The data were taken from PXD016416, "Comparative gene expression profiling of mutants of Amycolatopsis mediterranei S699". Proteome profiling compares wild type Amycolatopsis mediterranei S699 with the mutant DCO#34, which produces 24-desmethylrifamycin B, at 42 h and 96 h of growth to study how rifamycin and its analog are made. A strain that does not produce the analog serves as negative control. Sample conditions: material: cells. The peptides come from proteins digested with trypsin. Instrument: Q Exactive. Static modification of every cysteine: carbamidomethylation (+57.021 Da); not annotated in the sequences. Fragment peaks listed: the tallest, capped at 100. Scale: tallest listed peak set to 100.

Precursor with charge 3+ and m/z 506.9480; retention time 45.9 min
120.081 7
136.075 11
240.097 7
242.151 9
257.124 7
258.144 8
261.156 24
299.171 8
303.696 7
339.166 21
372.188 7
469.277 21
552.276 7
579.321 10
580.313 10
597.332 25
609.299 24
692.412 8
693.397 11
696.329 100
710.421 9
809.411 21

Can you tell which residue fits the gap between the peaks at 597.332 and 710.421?
Subtraction gives 113.089, which matches the residue mass of leucine or isoleucine (L/I) (113.084).

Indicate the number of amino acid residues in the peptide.
Number of residues: 14.

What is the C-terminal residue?
Lysine, K.

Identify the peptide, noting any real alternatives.
1) QQVLQLLSGYQGGK (near certain, 99%)

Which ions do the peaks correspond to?
mz,ion
696.329,y7+
597.332,b5+
609.299,y6+
261.156,y3+
339.166,b3-NH3+
469.277,b4+
809.411,y8+
693.397,b6-NH3+
136.075,Y immonium
579.321,b5-H2O+
580.313,b5-NH3+
242.151,int. LQ
710.421,b6+
692.412,b6-H2O+
258.144,int. LSG
552.276,y5+
240.097,b2-NH3+
372.188,y4-NH3+
257.124,b2+

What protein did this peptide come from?
ATP-dependent Clp protease ATP-binding subunit ClpC (RAM_44790, A0A9R0P745), residues 115 to 128.

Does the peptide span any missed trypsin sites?
No.

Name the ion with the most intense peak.
The peak at m/z 696.329 is y7+: the last 7 residues (SGYQGGK), charge 1+.